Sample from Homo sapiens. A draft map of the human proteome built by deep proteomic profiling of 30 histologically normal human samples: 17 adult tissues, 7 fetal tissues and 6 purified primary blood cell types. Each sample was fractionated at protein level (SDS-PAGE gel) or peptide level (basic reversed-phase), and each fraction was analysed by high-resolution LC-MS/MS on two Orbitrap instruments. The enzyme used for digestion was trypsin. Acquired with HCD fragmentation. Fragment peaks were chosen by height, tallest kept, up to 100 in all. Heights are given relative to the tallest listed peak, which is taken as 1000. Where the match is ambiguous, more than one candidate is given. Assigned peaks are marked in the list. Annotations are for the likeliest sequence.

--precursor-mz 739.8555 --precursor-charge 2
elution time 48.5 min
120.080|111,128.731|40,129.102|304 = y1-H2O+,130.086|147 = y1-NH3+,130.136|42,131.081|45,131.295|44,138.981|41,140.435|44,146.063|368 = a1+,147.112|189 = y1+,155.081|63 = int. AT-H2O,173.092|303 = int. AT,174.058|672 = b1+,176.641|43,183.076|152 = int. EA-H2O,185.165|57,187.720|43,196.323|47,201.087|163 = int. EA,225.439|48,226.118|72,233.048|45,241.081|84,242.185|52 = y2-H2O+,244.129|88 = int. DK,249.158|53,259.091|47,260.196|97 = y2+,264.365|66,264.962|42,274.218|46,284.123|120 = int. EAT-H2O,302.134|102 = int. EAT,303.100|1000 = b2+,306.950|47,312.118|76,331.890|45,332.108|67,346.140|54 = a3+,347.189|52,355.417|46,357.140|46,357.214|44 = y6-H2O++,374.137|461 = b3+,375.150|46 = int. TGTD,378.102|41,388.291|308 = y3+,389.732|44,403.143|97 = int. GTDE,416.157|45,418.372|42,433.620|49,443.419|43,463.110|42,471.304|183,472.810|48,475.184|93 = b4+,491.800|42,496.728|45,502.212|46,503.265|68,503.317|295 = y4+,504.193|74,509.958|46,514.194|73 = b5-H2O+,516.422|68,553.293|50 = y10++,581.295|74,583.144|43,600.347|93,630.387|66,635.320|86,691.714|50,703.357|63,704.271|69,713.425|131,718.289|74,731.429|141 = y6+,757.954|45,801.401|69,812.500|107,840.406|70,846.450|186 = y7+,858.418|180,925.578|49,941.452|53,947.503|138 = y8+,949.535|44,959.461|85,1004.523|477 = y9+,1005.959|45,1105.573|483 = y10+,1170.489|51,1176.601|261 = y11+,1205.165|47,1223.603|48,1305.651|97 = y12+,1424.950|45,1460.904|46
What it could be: {"[Acetyl]-MEATGTDEVDKLK": "confident"}
PTMs: acetylation on the N-terminus | Intensity explained: 63% | Cleavages seen: 11 of 12 | Source protein: Cysteine protease ATG4C (ATG4C, Q96DT6) | Neutral mass: 1477.696 Da | Order taken from the database: E8-V9